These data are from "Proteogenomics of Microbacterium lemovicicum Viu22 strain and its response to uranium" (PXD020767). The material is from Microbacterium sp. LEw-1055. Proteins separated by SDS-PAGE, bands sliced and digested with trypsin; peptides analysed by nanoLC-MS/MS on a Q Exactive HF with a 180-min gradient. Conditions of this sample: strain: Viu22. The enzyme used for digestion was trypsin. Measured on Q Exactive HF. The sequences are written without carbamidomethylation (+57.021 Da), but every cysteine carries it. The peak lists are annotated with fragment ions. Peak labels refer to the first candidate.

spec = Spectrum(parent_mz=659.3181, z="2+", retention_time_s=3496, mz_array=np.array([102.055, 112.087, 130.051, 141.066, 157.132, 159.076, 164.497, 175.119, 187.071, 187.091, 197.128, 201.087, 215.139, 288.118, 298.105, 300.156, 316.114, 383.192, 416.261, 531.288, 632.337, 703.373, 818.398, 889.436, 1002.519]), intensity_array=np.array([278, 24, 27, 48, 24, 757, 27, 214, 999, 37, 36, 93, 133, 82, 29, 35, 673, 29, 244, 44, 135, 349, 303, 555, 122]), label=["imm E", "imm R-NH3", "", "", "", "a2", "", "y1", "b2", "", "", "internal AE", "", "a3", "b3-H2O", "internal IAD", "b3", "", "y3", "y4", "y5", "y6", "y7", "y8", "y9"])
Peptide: DAEIADATDQLR
Chance of being right: 99%
Modified residues: none | Theoretical neutral mass: 1316.6208 Da | Error: +0.6 ppm | Intensity explained: 93% | Backbone bonds with an ion: 9 of 11 | Stretches of unproven order: D1-A2, Q10-L11